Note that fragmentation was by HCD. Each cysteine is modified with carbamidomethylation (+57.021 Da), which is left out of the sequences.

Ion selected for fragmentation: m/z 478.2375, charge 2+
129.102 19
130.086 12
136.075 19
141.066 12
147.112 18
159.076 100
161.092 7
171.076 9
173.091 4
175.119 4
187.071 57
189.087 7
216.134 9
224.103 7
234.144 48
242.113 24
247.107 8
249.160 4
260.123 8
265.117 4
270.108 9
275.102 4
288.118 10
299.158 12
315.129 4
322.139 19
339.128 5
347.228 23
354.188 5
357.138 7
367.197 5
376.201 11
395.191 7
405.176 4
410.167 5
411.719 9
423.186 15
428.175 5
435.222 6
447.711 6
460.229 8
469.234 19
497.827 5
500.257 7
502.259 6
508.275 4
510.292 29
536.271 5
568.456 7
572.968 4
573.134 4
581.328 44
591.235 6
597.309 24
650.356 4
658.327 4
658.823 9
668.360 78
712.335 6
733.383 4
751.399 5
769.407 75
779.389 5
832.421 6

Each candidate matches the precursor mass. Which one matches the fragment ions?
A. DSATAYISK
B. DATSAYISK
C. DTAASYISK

Option B.

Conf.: 0.99
Marked peaks: y1 +K 147.112, y2 +S 234.144, y3 +I 347.228, y4 +Y 510.292, y5 +A 581.328, y6 +S 668.360, y7 +T 769.407, b2 +DA 187.071, b3 +T 288.118, y1-H2O 129.102, y1-NH3 130.086, y2-H2O 216.134, y7-H2O 751.399, y7-H2O++ 376.201, y8-H2O++ 411.719, b3-H2O 270.108, b4-H2O 357.138, b5-H2O 428.175, b6-H2O 591.235, a2 159.076, a3 260.123, p-H2O++ 469.234, TS-CO internal 161.092, TS-H2O internal 171.076, AT internal 173.091, TS internal 189.087, SAY internal 322.139, TSAY internal 423.186, SAYI internal 435.222, imm Y 136.075